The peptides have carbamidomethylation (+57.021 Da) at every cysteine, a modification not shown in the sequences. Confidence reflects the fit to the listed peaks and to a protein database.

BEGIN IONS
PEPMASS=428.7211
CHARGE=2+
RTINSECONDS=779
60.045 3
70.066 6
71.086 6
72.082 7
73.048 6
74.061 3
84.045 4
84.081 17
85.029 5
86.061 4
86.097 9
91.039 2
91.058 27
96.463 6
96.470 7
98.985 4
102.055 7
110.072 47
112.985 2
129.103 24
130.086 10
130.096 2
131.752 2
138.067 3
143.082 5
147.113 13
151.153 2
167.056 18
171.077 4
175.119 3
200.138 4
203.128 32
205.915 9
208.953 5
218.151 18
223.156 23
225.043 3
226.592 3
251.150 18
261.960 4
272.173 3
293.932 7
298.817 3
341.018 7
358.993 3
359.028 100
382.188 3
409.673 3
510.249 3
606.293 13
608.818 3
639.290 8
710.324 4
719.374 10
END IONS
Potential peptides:
1. HIMQEAK - 0.99
Modified residues: none; Calculated mass: 855.4273 Da; Precursor error: +0.4 ppm; Intensity explained: 43%; Bonds covered: 6 of 6; Species: Pristionchus pacificus; Order taken from the database: none
Annotated peaks:
- y1, 147.113
- y2, 218.151
- y5, 606.293
- y6, 719.374
- b2, 251.150
- b3, 382.188
- b4, 510.249
- b5, 639.290
- b6, 710.324
- y1-H2O, 129.103
- y1-NH3, 130.086
- y2-H2O, 200.138
- a2, 223.156
- Imm-E-H2O, 84.045
- Imm-K-NH3, 84.081
- Imm-L/I, 86.097
- Imm-E, 102.055
- Imm-H, 110.072

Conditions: Organisms in this study: Caenorhabditis briggsae and Pristionchus pacificus. Experimental condition: material: whole animals (gravid adults); genotype: wild type; treatment: IgG control (rabbit IgG); time: adult; extract: immunoprecipitation. Proteins were cut into peptides with trypsin. Data were collected with HCD fragmentation on Q Exactive Plus.